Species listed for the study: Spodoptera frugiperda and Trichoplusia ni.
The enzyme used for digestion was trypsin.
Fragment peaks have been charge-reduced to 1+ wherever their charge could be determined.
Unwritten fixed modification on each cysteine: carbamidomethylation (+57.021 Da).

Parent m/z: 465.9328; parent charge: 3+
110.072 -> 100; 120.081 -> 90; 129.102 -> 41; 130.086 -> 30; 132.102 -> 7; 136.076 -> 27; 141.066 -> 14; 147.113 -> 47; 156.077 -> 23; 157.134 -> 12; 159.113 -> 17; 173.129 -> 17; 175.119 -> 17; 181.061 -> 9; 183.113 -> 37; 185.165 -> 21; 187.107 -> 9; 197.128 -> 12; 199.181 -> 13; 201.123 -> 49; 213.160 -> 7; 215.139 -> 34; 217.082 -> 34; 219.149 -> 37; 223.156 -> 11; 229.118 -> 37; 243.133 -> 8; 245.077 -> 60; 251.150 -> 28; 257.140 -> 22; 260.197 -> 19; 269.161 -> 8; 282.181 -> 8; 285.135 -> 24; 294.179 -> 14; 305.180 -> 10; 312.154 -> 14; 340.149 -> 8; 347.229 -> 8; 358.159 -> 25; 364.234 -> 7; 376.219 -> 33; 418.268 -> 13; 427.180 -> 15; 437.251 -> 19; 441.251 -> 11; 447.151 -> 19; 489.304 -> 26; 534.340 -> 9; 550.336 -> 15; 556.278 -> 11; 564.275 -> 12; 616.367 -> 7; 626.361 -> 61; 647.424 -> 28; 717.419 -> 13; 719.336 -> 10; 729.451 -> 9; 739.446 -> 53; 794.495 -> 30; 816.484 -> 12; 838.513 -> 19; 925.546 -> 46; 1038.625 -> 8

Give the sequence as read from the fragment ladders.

The precursor at m/z 465.9328 with charge 3+ has a neutral mass of 1394.777 Da.

y fragments, read from the C-terminus, starting with one water and one proton (19.018):
y1 147.113: +128.095 = K
y3 305.180: +158.067 = a mass that would fit A + S, or G + T
y4 376.219: +71.039 = A
y5 489.304: +113.085 = L/I
y6 626.361: +137.057 = H
y7 739.446: +113.085 = L/I
y8 838.513: +99.067 = V
y9 925.546: +87.033 = S
y10 1038.625: +113.079 = L/I
Interval from the last y ion to the full peptide (MH+): 357.16 = a gap, not read here

b series, read from the N-terminus, beginning at a proton (1.007):
b2 229.118: +228.111 = a mass that would fit D + L/I, or E + V, or M + P
b3 358.159: +129.041 = E

These singly charged ions give only part of the sequence: <gap 228.111>ELSVLHLA<gap 158.067>K. Each L may be isoleucine.

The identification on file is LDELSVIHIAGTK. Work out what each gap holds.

- LD: calculated 228.111, observed 228.111
- GT: calculated 158.069, observed 158.067
Its calculated mass is 1394.777 Da, and the precursor gives 1394.777.

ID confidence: 99%
Fragment assignments:
110.07	immonium H
129.10	y1-H2O
130.09	y1-NH3
147.11	y1
201.12	a2
229.12	b2
305.18	y3
340.15	b3-H2O
358.16	b3
364.23	int(IHI)
376.22	y4
437.25	int(SVIH)
489.30	y5
626.36	y6
739.45	y7
838.51	y8
925.55	y9
1038.63	y10